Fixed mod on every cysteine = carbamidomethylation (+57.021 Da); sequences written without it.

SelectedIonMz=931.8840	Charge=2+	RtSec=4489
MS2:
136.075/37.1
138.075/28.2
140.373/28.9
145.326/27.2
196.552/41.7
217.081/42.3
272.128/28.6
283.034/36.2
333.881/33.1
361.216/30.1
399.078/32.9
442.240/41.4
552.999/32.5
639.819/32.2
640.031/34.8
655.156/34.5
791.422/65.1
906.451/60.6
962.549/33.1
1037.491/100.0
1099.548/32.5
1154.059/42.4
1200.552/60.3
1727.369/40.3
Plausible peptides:
1. SEEDDSYMDTSEIVSR [strong, 90%]
Elemental formula: C74H115N19O35S
Theoretical neutral mass: 1861.7524 Da
Bonds covered: 6 of 15
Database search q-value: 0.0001
Protein: Complement C3-like (LOC115582832, A0A671XQY0)
Taxon: Sparus aurata
Measured neutral mass: 1861.753 Da
Residues whose order the peaks leave open: S1-E2, E3-S6, T10-I13, V14-R16
Fragment assignments: 361.216 (y3 +VSR), 791.422 (y7), 906.451 (y8 +D), 1037.491 (y9 +M), 1200.552 (y10 +Y), 217.081 (b2 +SE), 136.075 (imm. Y)

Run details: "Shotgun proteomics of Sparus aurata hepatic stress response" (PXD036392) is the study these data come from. Taxon: Sparus aurata. Recorded for this sample: material: liver; trial: overcrowding; time: 54 days. Proteolysis: trypsin. Run on Q Exactive.